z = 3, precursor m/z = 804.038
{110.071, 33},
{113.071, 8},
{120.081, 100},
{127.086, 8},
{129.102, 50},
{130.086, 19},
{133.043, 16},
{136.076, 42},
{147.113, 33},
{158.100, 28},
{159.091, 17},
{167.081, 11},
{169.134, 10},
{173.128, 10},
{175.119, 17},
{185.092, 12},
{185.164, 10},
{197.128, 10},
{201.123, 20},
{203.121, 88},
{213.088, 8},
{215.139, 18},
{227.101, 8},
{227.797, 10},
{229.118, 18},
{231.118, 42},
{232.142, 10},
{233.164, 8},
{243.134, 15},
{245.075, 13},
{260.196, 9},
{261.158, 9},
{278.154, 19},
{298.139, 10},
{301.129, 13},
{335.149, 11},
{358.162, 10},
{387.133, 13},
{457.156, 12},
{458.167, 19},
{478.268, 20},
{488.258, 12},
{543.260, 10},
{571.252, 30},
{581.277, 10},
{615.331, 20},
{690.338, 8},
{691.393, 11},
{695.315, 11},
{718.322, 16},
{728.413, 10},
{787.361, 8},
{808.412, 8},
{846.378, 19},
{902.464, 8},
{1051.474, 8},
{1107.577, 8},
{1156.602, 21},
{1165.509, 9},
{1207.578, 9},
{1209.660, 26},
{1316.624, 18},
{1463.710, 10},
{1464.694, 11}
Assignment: MVIEDETEFC[Carbamidomethyl]GEELLHSMLK
Conf.: 90%
Other possibilities: none
Modified residues: carbamidomethylation on C10
Chemical formula: C103H164N24O36S3
Backbone bonds with an ion: 9 of 19
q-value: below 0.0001
Neutral mass: 2409.092 Da
Residues whose order the peaks leave open: M1-V2, I3-E8, G11-L14, S17-M18
Peak identities: Imm-H at 110.071; Imm-F at 120.081; y1-H2O at 129.102; y1-NH3 at 130.086; Imm-C(cam) at 133.043; y1 at 147.113; a2 at 203.121; b2 at 231.118; y2 at 260.196; int. IED at 358.162; y4 at 478.268; y5 at 615.331; y6 at 728.413; y10 at 1156.602; y11 at 1316.624; y12 at 1463.710

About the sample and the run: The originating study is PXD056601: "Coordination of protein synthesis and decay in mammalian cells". The biological source of the sample is Mus musculus. The digestion used trypsin. Mass spectrometer Orbitrap Exploris 480, fragmentation HCD.